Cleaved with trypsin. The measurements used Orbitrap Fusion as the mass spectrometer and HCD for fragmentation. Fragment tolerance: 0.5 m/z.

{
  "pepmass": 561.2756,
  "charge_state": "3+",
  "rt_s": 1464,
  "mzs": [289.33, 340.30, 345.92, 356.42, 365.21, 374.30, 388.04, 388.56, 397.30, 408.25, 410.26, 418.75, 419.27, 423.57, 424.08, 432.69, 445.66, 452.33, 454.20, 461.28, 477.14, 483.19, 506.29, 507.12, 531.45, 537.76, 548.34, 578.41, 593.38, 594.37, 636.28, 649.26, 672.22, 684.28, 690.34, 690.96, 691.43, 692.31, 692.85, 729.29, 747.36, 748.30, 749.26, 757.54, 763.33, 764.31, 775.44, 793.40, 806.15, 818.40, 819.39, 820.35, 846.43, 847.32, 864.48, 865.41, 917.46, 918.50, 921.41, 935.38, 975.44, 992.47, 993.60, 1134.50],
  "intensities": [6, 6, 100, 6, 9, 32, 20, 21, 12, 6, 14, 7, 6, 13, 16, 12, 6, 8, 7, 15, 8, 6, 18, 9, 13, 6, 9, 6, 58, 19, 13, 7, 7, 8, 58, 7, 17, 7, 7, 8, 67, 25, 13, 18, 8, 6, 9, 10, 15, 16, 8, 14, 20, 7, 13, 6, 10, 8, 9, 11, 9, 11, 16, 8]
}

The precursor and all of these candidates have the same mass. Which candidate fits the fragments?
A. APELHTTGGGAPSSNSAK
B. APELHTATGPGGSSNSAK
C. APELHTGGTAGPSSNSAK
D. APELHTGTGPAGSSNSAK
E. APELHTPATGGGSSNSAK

Chosen: C (APELHTGGTAGPSSNSAK).

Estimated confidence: 99%
Peak assignments:
- 345.92: y7++
- 374.30: y8++
- 419.27: y4
- 432.69: b9++
- 506.29: y5
- 548.34: b5
- 593.38: y6
- 594.37: y6 iso1
- 636.28: y14++
- 649.26: b6
- 690.34: y7
- 692.85: y15++
- 729.29: y8-H2O
- 747.36: y8
- 748.30: y8 iso1
- 757.54: y16++
- 763.33: b8
- 806.15: y17++
- 818.40: y9
- 819.39: y9 iso1
- 846.43: b9-H2O
- 847.32: b9-H2O iso1
- 864.48: b9
- 865.41: b9 iso1
- 917.46: b10-H2O
- 935.38: b10
- 992.47: b11
- 1134.50: y13